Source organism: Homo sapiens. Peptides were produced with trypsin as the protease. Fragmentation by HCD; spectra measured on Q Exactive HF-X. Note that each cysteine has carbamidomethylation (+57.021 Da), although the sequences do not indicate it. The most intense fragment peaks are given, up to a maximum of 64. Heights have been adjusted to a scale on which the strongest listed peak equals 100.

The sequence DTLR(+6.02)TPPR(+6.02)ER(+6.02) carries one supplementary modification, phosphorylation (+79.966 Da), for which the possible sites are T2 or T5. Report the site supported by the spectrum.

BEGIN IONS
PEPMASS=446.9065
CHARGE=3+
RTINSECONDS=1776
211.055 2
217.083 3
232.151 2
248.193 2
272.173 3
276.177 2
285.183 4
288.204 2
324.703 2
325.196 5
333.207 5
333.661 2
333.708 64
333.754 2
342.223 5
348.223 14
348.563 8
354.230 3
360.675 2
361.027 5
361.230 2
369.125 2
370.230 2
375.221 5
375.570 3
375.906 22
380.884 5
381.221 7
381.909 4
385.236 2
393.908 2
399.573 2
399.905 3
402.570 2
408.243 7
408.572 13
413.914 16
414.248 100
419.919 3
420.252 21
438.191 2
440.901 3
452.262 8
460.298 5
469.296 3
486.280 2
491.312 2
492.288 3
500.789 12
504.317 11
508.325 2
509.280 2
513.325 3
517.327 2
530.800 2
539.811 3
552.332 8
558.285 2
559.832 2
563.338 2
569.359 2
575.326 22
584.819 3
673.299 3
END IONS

The fragment evidence, b2 at 217.083 and b4 at 492.288, agrees with T5 but not with T2. The modified site is T5, giving DTLR(+6.02)T(+79.97)PPR(+6.02)ER(+6.02).

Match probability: 0.95
Assignments: 414.248 [precursor-H3PO4^3], 333.708 [y5^2], 575.326 [b5-H3PO4], 552.332 [y4-NH3], 375.221 [y6-H3PO4^2], 325.196 [y5-NH3^2], 285.183 [y4^2], 440.901 [precursor-H2O^3], 217.083 [b2], 492.288 [b4], 673.299 [b5], 569.359 [y4], 324.703 [y5-H2O^2], 486.280 [int(PPR(+6.02)E)], 530.800 [b9-H3PO4^2], 276.177 [y4-H2O^2]